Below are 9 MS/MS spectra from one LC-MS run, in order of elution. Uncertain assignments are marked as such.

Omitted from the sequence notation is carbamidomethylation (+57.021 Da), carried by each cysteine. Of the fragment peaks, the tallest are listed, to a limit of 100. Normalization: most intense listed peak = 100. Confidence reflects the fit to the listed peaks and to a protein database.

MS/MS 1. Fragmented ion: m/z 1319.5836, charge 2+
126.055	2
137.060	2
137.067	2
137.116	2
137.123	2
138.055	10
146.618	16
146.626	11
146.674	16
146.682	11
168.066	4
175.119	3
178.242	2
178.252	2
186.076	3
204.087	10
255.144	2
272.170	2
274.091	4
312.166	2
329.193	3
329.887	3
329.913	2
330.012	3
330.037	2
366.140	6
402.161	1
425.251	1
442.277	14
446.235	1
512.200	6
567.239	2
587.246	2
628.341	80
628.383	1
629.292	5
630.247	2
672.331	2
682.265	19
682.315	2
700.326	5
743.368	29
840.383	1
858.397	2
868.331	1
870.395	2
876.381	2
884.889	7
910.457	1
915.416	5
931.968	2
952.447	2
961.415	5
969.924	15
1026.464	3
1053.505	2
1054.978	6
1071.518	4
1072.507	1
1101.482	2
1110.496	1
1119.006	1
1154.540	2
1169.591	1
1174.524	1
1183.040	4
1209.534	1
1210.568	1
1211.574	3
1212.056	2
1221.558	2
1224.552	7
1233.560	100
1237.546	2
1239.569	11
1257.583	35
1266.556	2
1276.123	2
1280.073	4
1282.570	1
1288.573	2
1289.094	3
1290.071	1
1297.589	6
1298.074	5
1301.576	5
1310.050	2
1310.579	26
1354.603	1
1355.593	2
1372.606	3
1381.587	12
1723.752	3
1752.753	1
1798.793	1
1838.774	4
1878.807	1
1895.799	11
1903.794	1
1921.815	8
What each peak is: y1 +R at 175.119, y2 +P at 272.170, y3 +G at 329.193, y4 +I at 442.277, y6 +GE at 628.341, y7 +D at 743.368, y8 +D at 858.397, y9 +G at 915.416, y10 +R at 1071.518, y12 +GE at 1257.583, y13 +D at 1372.606, y17 2+ at 884.889, y19 2+ +P[Oxidation]G at 969.924, y20 2+ +L at 1026.464, y21 2+ +G at 1054.978, y22 2+ +Q at 1119.006, y24 2+ +GA at 1183.040, y25 2+ +T at 1233.560, b5 at 402.161, b7 +QG at 587.246, b8 +L at 700.326, b10 +P[Oxidation]G at 870.395, b14 at 1266.556, b15 +D at 1381.587, b18 +GER at 1723.752, b20 +GD at 1895.799, y2-NH3 at 255.144, y3-NH3 at 312.166, y4-NH3 at 425.251, y8-H2O at 840.383, y10-H2O at 1053.505, y12-H2O at 1239.569, y13-H2O at 1354.603, y13-NH3 at 1355.593, y17-NH3 2+ at 876.381, y19-NH3 at 1921.815, y19-NH3 2+ at 961.415, y22-NH3 2+ at 1110.496, y24-NH3 2+ at 1174.524, y25-H2O 2+ at 1224.552, y26-NH3 2+ at 1282.570, b8-H2O at 682.315, a8 at 672.331, p-H2O 2+ at 1310.579, internal PP[Oxidation]GED at 512.200, internal P[Oxidation]GPP[Oxidation]GE at 567.239
Best match: GDTGAQGLP[Oxidation]GPP[Oxidation]GEDGERGDDGEIGPR 70%

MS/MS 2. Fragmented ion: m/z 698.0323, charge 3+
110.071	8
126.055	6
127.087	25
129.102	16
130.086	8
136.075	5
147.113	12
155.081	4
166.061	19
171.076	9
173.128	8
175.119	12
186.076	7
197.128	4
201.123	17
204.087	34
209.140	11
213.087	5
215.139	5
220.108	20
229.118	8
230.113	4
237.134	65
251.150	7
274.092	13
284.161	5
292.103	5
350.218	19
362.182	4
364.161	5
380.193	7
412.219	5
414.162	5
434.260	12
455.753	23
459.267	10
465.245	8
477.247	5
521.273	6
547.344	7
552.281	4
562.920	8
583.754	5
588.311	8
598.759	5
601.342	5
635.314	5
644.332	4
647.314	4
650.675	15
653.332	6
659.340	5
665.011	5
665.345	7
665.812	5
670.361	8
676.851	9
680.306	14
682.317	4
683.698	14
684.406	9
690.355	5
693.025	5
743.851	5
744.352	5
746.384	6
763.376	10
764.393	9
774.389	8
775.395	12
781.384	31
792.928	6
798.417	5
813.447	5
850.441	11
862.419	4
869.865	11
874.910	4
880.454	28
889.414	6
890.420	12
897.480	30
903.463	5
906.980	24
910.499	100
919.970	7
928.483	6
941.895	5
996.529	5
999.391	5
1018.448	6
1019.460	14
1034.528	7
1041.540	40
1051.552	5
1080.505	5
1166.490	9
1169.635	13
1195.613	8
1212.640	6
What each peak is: y1 +K at 147.113, y4 +STV at 434.260, y5 +I at 547.344, y6 +H at 684.406, y7 +E at 813.447, y8 +P at 910.499, y8 2+ at 455.753, y9 +M at 1041.540, y9 2+ at 521.273, y10 +K[Carbamyl] at 1212.640, y16 2+ at 928.483, y17 3+ +H at 665.011, b2 +VH at 237.134, b3 +L at 350.218, b4 +D at 465.245, b5 +S at 552.281, b6 +T at 653.332, b7 +Q at 781.384, b8 +V at 880.454, b9 +K[Carbamyl] at 1051.552, y1-H2O at 129.102, y1-NH3 at 130.086, y10-NH3 at 1195.613, y16-NH3 2+ at 919.970, b6-H2O at 635.314, b7-H2O at 763.376, b9-NH3 at 1034.528, a2 at 209.140, internal IS-CO at 173.128, internal IS at 201.123, internal LD at 229.118, internal TQ at 230.113, internal HL at 251.150, internal EHI-H2O at 362.182, internal PEH at 364.161, internal EHI at 380.193, internal PEHI at 477.247, Imm-H at 110.071, y17 3+ isotope at 665.345
Best match: VHLDSTQVK[Carbamyl]MPEHISTVK 90%
Mass error: -1.5 ppm

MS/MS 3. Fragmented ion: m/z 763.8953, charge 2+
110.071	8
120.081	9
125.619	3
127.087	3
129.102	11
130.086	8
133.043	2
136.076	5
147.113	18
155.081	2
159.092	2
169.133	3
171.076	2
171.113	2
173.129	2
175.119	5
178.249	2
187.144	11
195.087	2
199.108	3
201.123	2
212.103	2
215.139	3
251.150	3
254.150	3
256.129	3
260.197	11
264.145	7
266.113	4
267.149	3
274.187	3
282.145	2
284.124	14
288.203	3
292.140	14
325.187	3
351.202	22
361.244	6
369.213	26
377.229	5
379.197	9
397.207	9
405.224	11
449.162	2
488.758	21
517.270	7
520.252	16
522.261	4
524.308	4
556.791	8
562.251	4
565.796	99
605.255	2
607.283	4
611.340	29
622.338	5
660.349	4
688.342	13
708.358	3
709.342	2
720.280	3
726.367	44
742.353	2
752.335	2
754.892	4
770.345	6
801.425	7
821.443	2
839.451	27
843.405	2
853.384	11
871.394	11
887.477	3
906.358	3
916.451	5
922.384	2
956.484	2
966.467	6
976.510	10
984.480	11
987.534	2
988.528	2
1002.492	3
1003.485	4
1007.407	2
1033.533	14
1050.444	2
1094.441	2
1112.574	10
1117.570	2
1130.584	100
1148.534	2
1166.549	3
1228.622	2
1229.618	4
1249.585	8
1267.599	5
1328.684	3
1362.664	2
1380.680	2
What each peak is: y1 +K at 147.113, y2 +I at 260.197, y3 +T at 361.244, y4 +Y at 524.308, y5 +S at 611.340, y6 +N[Ammonia-loss] at 708.358, y7 +L at 821.443, y10 +PGH at 1112.574, y10 2+ at 556.791, b9 at 916.451, b10 +S at 1003.485, b11 +Y at 1166.549, b12 +T at 1267.599, b13 +I at 1380.680, y1-H2O at 129.102, y1-NH3 at 130.086, b3-H2O at 284.124, b4-H2O at 397.207, b7-H2O at 688.342, b8-H2O at 801.425, b11-H2O at 1148.534, b12-H2O at 1249.585, b13-H2O at 1362.664, p-H2O 2+ at 754.892, internal PGH at 292.140, internal TIPG at 369.213, internal IPGH at 405.224, Imm-H at 110.071, Imm-Y at 136.076
Best match: EATIPGHLN[Ammonia-loss]SYTIK 75%

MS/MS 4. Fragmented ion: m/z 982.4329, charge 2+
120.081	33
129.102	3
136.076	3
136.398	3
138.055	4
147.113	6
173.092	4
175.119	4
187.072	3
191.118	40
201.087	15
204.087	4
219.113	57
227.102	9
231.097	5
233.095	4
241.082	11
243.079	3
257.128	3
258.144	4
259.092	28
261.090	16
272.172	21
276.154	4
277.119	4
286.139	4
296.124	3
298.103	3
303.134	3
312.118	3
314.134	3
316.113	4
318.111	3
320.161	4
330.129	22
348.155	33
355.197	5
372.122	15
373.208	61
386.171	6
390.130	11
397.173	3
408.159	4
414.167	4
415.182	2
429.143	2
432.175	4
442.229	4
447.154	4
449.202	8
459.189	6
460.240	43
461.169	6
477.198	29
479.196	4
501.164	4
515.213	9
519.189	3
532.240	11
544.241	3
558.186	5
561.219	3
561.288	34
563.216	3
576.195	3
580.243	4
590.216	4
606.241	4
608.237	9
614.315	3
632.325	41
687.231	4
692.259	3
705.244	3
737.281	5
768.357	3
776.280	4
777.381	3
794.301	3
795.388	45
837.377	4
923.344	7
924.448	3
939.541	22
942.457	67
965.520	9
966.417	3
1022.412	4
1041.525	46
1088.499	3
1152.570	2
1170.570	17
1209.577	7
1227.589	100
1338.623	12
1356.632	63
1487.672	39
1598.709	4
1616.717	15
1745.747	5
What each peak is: y1 +K at 147.113, y2 +E at 276.154, y3 +P at 373.208, y4 +S at 460.240, y5 +T at 561.288, y6 +A at 632.325, y7 +Y at 795.388, y8 +F at 942.457, y9 +V at 1041.525, y10 +E at 1170.570, y11 +G at 1227.589, y12 +E at 1356.632, y13 +M at 1487.672, y14 +E at 1616.717, y15 +E at 1745.747, b2 +FA at 219.113, b3 +E at 348.155, b4 +E at 477.198, b5 +M at 608.237, b6 +E at 737.281, b7 +G at 794.301, b8 +E at 923.344, b9 +V at 1022.412, y1-H2O at 129.102, y2-H2O at 258.144, y3-H2O at 355.197, y4-H2O at 442.229, y6-H2O at 614.315, y7-H2O at 777.381, y8-H2O at 924.448, y11-H2O at 1209.577, y12-H2O at 1338.623, y14-H2O at 1598.709, b4-H2O at 459.189, a2 at 191.118, a3 at 320.161, a4 at 449.202, a5 at 580.243, internal AT at 173.092, internal EG at 187.072, internal AE at 201.087, internal PE at 227.102, internal EE-CO at 231.097, internal EM-CO at 233.095, internal EE-H2O at 241.082, internal EM-H2O at 243.079, internal EE at 259.092, internal EM at 261.090, internal GEV at 286.139, internal SPE-H2O at 296.124, internal EGE-H2O at 298.103, internal AEE-H2O at 312.118, internal SPE at 314.134, internal EGE at 316.113, internal MEG at 318.111, internal AEE at 330.129, internal EEM-H2O at 372.122, internal EEM at 390.130, internal EGEV at 415.182, internal EMEG at 447.154, internal AEEM at 461.169, Imm-F at 120.081, Imm-Y at 136.076
Best match: FAEEMEGEVFYATSPEK 99%
Mass error: -2.3 ppm; Cleavage: one end was not made by the enzyme

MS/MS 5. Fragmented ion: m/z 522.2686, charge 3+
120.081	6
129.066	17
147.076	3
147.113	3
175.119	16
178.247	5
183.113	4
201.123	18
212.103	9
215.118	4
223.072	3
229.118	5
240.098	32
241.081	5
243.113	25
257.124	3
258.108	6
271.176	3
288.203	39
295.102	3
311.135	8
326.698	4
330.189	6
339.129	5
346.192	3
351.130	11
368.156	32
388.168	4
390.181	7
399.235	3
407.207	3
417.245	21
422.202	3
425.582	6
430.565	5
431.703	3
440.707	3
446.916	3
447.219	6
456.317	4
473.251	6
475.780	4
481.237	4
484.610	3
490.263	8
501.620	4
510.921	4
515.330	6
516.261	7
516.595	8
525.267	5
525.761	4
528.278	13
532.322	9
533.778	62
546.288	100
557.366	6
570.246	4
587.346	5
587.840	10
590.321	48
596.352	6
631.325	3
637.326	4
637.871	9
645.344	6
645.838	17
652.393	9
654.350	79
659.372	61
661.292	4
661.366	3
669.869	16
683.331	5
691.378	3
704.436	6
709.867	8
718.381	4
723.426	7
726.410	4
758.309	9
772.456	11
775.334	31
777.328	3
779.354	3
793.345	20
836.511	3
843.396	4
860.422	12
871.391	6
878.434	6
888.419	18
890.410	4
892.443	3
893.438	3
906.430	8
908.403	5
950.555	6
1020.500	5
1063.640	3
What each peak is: none
Best match: not identified

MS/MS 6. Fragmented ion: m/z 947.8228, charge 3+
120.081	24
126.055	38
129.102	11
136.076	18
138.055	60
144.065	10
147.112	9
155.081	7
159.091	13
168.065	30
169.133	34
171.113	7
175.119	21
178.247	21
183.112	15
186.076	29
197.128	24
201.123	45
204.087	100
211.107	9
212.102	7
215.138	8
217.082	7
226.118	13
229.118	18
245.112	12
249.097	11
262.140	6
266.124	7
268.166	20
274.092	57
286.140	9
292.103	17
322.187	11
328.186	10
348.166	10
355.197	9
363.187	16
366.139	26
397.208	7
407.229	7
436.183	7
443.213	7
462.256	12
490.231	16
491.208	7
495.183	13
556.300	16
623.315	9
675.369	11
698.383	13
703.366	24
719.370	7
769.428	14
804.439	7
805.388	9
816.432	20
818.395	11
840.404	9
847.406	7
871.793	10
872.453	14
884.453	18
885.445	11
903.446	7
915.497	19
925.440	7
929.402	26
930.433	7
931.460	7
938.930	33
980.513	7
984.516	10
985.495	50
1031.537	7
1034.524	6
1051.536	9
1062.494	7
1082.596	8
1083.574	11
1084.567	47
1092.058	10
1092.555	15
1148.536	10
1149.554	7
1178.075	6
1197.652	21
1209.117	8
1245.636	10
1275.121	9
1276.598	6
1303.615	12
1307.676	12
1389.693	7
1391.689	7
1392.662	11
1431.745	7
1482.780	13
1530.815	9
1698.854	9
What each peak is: y1 +K at 147.112, y2 +N[Deamidated] at 262.140, y3 +T at 363.187, y4 +V at 462.256, y6 +HV at 698.383, y7 +A at 769.428, y8 +N[Deamidated] at 884.453, y9 +T at 985.495, y10 +V at 1084.567, y11 +I at 1197.652, y14 +DGL at 1482.780, y16 +SE at 1698.854, y24 2+ at 1209.117, b2 +EV at 229.118, b10 at 931.460, y1-H2O at 129.102, y2-NH3 at 245.112, y13-H2O 2+ at 675.369, y21-H2O 2+ at 1092.555, b2-H2O at 211.107, b4-H2O at 407.229, a2 at 201.123, internal PVA at 268.166, internal DGL at 286.140, internal PVAS at 355.197, Imm-F at 120.081
Best match: EVPVASGSGFIVSEDGLIVTN[Deamidated]AHVVTN[Deamidated]K 98%
Mass error: +0.8 ppm

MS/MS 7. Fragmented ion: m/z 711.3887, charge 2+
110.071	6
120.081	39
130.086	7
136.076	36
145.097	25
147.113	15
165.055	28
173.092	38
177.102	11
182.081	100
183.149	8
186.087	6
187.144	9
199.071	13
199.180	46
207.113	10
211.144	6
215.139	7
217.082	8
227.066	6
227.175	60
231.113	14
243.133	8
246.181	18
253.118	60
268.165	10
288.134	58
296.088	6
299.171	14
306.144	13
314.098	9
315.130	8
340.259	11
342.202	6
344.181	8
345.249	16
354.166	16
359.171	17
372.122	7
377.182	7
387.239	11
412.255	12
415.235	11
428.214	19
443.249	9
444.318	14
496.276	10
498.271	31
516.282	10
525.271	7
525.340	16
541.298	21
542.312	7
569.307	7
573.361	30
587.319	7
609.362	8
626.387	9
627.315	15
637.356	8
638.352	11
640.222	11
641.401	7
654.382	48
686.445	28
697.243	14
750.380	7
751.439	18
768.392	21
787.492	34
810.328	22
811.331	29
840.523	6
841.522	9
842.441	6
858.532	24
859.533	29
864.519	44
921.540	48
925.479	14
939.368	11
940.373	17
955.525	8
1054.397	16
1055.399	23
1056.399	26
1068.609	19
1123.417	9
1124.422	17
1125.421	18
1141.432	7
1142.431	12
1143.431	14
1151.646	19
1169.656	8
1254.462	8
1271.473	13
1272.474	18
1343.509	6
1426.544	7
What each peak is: y1 +Y at 182.081, y2 +A at 253.118, y3 +T at 354.166, y7 at 768.392, b2 +IL at 227.175, b3 +L at 340.259, b5 +GQ at 525.340, b6 +E at 654.382, b7 +P at 751.439, b8 +I at 864.519, b9 +G at 921.540, b10 +F at 1068.609, b11 +T at 1169.656, y7-H2O at 750.380, b6-NH3 at 637.356, b11-H2O at 1151.646, a2 at 199.180, a6 at 626.387, internal PIG at 268.165, internal GFT-H2O at 288.134, internal LGQ at 299.171, internal GFT at 306.144, internal GQE at 315.130, internal GFTA at 377.182, internal LLGQ at 412.255, internal PIGF at 415.235, internal LGQE at 428.214, internal PIGFT at 516.282, internal PIGFTA at 587.319, Imm-F at 120.081, Imm-Y at 136.076
Best match: ILLGQEPIGFTAY 99%
Mass error: +1.8 ppm; Cleavage: one end was not made by the enzyme

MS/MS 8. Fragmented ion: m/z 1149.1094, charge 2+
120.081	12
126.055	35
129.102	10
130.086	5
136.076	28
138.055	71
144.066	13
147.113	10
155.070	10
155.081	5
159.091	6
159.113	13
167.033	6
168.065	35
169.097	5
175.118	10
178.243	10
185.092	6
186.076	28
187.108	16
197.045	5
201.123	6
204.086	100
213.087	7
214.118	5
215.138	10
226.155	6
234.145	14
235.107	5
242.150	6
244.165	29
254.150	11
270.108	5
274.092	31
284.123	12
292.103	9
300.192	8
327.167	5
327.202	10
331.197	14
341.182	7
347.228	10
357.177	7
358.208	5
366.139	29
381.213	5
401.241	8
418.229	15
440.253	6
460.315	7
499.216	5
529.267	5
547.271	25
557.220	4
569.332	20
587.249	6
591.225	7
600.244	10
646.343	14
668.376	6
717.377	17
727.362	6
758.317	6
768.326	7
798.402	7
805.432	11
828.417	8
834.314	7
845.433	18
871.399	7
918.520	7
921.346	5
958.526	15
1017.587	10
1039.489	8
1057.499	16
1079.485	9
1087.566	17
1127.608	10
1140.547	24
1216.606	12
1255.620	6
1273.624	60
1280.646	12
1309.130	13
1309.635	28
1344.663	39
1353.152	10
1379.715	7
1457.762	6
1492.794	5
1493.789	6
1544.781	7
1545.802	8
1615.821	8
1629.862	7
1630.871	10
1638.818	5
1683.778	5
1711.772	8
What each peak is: y1 +K at 147.113, y2 +S at 234.145, y3 +L at 347.228, y4 +I at 460.315, y11 at 1280.646, y12 +V at 1379.715, y13 +L at 1492.794, y14 +H at 1629.862, b2 +[Carbamyl]-GL at 214.118, b3 +L at 327.202, b6 +QNV at 668.376, b7 +H at 805.432, b8 +L at 918.520, b9 +V at 1017.587, y1-H2O at 129.102, y1-NH3 at 130.086, Imm-F at 120.081, y13 isotope at 1493.789, y14 isotope at 1630.871
Best match: [Carbamyl]-GLLQNVHLVFENSVEDILSK 35%

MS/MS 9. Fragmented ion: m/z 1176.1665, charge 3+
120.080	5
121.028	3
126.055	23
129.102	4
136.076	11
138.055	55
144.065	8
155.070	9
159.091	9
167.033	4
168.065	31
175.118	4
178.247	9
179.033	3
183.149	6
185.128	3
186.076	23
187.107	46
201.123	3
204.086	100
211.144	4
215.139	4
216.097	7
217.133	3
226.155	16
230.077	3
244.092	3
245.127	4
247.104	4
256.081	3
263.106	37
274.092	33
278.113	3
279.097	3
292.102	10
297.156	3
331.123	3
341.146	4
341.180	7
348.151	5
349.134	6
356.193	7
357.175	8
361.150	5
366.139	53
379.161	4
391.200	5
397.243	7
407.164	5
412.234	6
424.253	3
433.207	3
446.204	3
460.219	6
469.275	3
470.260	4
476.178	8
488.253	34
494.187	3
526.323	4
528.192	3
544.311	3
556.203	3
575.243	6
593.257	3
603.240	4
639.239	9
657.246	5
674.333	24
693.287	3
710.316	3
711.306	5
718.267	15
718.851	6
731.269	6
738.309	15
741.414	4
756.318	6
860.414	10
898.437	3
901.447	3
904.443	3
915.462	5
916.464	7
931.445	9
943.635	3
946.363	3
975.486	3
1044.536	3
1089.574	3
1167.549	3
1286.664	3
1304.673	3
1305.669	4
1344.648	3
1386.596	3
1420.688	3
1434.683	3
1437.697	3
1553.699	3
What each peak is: y2 +P[Oxidation]M at 263.106, y3 +K at 391.200, y4 +P at 488.253, y5 +W at 674.333, y6 +W at 860.414, y7 +A at 931.445, y8 +L at 1044.536, b2 +YD at 279.097, b4 +YN at 556.203, b5 +T at 657.246, b6 +V at 756.318, b5-H2O at 639.239, b6-H2O at 738.309, internal YNT-H2O at 361.150, internal YNT at 379.161, internal WPK at 412.234, internal DYNT at 494.187, internal PFNED at 603.240, internal PFNEDD at 718.267, Imm-F at 120.080, Imm-Y at 136.076, Imm-W at 159.091
Best match: YDYNTVPFNEDDPMSWTEDYLAWWPKP[Oxidation]M 70%; alternatively YDYNTVPFNEDDPMSWTEDYLAWWPKPM[Oxidation] 20%

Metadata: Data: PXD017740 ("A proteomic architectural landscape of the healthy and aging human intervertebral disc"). Sampled organism(s): Homo sapiens. Conditions of this sample: material: intervertebral disc; extract: 4M guanidine hydrochloride extract, tryptic peptides; fraction: high pH reversed-phase fraction 2. Digest: trypsin. Acquisition details: instrument Orbitrap Fusion Lumos, fragmentation HCD.